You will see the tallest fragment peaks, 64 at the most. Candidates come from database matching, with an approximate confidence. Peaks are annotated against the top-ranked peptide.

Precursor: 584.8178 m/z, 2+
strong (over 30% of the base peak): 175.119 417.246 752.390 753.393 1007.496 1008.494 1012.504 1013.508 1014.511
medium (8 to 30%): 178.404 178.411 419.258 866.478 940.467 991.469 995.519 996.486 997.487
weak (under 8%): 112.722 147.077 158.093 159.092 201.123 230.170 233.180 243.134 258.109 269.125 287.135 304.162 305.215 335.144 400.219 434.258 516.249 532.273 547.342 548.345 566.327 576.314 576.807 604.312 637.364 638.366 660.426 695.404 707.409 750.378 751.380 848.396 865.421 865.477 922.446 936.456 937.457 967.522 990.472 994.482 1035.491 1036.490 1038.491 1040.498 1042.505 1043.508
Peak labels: y1-NH3 158.09, y1 175.12, y2-NH3 287.14, y2 304.16, intact tag 305.22, y3-NH3 400.22, y3 417.25, b1 419.26, y4 532.27, b2 566.33, b3 637.36, y6 750.38, b4 752.39, b5 865.48
Proposed sequence: (tmtpro)-NFADIER
Confidence: confident, 99%
Lower-ranked matches: none found
Modifications: a TMTpro tag on the N-terminus
Elemental formula: C45[13C]7H82N12[15N]2O16
Theoretical neutral mass: 1167.6209 Da
Precursor error: +0.1 ppm
Cleavages seen: 6 of 6
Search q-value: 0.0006
From protein: Dihydrolipoyllysine-residue succinyltransferase component of 2-oxoglutarate dehydrogenase complex, mitochondrial (DLST, P36957)
Taxon: Homo sapiens
Termini: one end was not made by the enzyme
Stretches of unproven order: none

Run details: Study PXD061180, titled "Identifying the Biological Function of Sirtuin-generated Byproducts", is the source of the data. The sample derives from Homo sapiens. The sample: strain: HCT116; material: cell lysate; extract: soluble fraction after 48-58 °C heat gradient; multiplexed treatments: water control, O-acetyl-ADP-ribose, ADP-ribose, nicotinamide, NAD, AMP (1 mM each). enzyme=trypsin. The measurements used Orbitrap Fusion Lumos as the mass spectrometer and HCD for fragmentation.